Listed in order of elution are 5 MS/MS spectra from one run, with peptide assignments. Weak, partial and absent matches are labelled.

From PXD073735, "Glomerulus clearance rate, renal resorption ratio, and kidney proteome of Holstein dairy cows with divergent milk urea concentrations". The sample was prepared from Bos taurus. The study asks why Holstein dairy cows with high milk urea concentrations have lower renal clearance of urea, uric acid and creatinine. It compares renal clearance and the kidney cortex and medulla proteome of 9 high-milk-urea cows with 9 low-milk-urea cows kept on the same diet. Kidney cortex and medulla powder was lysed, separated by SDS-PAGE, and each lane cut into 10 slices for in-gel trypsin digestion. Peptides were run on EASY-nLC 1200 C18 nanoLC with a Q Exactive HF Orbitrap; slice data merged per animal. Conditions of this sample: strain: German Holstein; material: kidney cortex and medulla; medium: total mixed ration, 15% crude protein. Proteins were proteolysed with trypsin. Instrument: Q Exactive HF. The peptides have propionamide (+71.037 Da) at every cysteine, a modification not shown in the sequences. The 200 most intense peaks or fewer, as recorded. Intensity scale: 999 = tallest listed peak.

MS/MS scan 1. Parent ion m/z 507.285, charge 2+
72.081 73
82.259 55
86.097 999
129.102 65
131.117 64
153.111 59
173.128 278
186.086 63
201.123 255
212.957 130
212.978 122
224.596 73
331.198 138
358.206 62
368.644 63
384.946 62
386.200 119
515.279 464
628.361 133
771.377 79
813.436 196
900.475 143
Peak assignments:
m/z 86.097: imm. L/I
m/z 129.102: y1-H2O
m/z 173.128: a2
m/z 186.086: internal GQ
m/z 201.123: b2
m/z 331.198: y3
m/z 358.206: a4
m/z 386.200: b4
m/z 515.279: y5
m/z 628.361: y6
m/z 813.436: y8
m/z 900.475: y9
Putative peptide: LSGQLPSPSK
ID confidence: 0.99
PTMs: none
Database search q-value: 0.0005
From protein: Protein HP-20 homolog (Q2KIT0)
Precursor neutral mass: 1012.555 Da

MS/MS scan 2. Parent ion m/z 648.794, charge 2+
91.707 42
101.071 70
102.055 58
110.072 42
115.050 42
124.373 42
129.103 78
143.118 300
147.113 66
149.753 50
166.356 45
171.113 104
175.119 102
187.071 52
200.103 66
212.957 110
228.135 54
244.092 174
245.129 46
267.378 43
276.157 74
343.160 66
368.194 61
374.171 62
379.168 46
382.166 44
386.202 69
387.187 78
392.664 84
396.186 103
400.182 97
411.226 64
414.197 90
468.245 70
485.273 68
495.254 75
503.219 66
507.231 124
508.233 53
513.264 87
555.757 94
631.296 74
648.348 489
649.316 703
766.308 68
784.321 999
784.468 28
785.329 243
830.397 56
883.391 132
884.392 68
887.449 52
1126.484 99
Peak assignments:
m/z 101.071: imm. Q
m/z 102.055: imm. E
m/z 110.072: imm. H
m/z 115.050: internal GG
m/z 143.118: a2
m/z 171.113: b2
m/z 187.071: internal GE
m/z 228.135: b3
m/z 244.092: internal GGE
m/z 343.160: internal GGEV
m/z 386.202: a5
m/z 392.664: y8++
m/z 396.186: b5-H2O
m/z 414.197: b5
m/z 485.273: a6
m/z 495.254: b6-H2O
m/z 507.231: internal PGSHQ
m/z 508.233: internal PGSHQ 13C
m/z 513.264: b6
m/z 766.308: y8-H2O
m/z 784.321: y8
m/z 785.329: y8 13C
m/z 883.391: y9
m/z 884.392: y9 13C
m/z 1126.484: y12
Putative peptide: GLGGEVPGSHQGSD
ID confidence: 0.80
Precursor neutral mass: 1295.573 Da

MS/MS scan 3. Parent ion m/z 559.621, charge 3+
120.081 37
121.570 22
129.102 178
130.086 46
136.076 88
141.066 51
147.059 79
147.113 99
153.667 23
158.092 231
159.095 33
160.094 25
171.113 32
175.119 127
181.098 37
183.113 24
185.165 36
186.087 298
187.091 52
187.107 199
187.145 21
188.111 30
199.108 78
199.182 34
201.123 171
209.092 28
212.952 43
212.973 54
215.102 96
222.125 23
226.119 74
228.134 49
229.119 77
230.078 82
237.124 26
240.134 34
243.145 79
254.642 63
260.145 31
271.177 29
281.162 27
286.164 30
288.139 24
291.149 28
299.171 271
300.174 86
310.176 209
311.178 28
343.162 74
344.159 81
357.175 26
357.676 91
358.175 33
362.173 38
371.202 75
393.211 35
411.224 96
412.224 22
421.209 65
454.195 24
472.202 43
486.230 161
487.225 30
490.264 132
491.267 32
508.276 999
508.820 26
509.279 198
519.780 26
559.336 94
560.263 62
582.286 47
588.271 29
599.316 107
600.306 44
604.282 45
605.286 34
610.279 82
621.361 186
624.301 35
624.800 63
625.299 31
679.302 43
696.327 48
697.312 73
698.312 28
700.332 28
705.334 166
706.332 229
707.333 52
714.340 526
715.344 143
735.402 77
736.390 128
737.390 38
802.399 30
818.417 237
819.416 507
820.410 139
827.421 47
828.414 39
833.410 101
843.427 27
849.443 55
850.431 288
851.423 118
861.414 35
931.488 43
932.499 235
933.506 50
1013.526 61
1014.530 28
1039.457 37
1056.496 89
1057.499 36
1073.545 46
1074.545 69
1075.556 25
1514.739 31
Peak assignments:
m/z 129.102: y1-H2O
m/z 130.086: y1-NH3
m/z 136.076: imm. Y
m/z 147.113: y1
m/z 171.113: internal PT-CO
m/z 181.098: internal PT-H2O
m/z 199.108: internal PT
m/z 201.123: internal DL-CO
m/z 226.119: b2-NH3
m/z 228.134: internal IN
m/z 229.119: internal DL
m/z 230.078: internal NN[Deamidated]
m/z 243.145: b2
m/z 254.642: y4++
m/z 310.176: y2
m/z 311.178: y2 13C
m/z 343.162: internal DIN
m/z 344.159: internal PTY-H2O
m/z 357.175: internal QDL
m/z 357.676: b6++
m/z 358.175: b6++ 13C
m/z 362.173: internal PTY
m/z 371.202: b3
m/z 393.211: y3-H2O
m/z 411.224: y3
m/z 412.224: y3 13C
m/z 472.202: internal QDLD
m/z 486.230: b4
m/z 490.264: y4-H2O
m/z 491.267: y4-H2O 13C
m/z 508.276: y4
m/z 509.279: y4 13C
m/z 582.286: b5-NH3
m/z 599.316: b5
m/z 621.361: y5
m/z 696.327: b6-H2O
m/z 697.312: b6-NH3
m/z 698.312: b6-NH3 13C
m/z 714.340: b6
m/z 715.344: b6 13C
m/z 736.390: y6
m/z 737.390: y6 13C
m/z 827.421: b7
m/z 833.410: y7-NH3
m/z 850.431: y7
m/z 1056.496: b9
m/z 1057.499: b9 13C
Putative peptide: NKQDLDINN[Deamidated]IPTYK
ID confidence: 0.80
Next best: NKQDLDIN[Deamidated]NIPTYK (0.15)
The peaks do not settle the modification site.
From protein: Calbindin (CALB1, P04467)
Precursor neutral mass: 1675.841 Da

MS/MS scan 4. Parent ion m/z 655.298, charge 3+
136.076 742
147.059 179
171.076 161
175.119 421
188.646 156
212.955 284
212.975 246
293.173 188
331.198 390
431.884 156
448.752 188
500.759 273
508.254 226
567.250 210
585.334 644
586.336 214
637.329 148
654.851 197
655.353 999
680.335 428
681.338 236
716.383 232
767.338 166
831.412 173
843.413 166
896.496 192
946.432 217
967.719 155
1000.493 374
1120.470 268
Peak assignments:
m/z 136.076: imm. Y
m/z 175.119: y1
m/z 293.173: y5++
m/z 567.250: b6
m/z 585.334: y5
m/z 586.336: y5 13C
m/z 680.335: b7
m/z 681.338: b7 13C
m/z 716.383: y6
m/z 831.412: y7
m/z 843.413: b8
m/z 946.432: y8
m/z 1120.470: y9
Putative peptide: HATGEAIYCDDMPVVDR selected as M+1
ID confidence: 0.99
PTMs: only the fixed ones
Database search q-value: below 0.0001
From protein: Aldehyde oxidase 1 (AOX1, P48034)
Precursor neutral mass: 1962.872 Da (M+1 peak)

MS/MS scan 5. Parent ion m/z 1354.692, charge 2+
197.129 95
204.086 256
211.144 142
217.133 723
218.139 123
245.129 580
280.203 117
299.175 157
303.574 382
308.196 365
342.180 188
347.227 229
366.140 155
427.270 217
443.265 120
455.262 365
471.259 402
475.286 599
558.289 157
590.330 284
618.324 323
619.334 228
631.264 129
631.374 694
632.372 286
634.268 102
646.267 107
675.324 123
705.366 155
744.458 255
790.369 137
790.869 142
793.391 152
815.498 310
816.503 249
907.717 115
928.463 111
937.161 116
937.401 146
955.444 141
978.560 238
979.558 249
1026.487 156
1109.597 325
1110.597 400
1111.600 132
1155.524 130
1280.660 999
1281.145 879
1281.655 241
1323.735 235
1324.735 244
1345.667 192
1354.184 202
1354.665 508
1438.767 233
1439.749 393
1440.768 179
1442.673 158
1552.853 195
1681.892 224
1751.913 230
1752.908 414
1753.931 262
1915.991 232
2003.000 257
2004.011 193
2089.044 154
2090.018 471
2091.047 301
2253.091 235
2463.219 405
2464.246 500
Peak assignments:
m/z 217.133: a2
m/z 218.139: a2 13C
m/z 245.129: b2
m/z 308.196: internal PPL
m/z 342.180: b3
m/z 347.227: y3
m/z 427.270: a4
m/z 455.262: b4
m/z 471.259: internal PPLY
m/z 475.286: y5
m/z 558.289: internal PPLYS
m/z 590.330: a5
m/z 618.324: b5
m/z 631.374: y7
m/z 705.366: b6
m/z 744.458: y8
m/z 815.498: y9
m/z 816.503: y9 13C
m/z 955.444: b8
m/z 978.560: y10
m/z 979.558: y10 13C
m/z 1026.487: b9
m/z 1109.597: y11
m/z 1110.597: y11 13C
m/z 1111.600: y11 13C2
m/z 1155.524: b10
m/z 1323.735: y13
m/z 1324.735: y13 13C
m/z 1438.767: y14
m/z 1751.913: y17
m/z 1752.908: y17 13C
m/z 2089.044: y20
Putative peptide: FPPLYSSYAELDTIMYALGVGASIK selected as M+2
ID confidence: 0.99
PTMs: none
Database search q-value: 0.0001
Precursor neutral mass: 2707.369 Da (M+2 peak)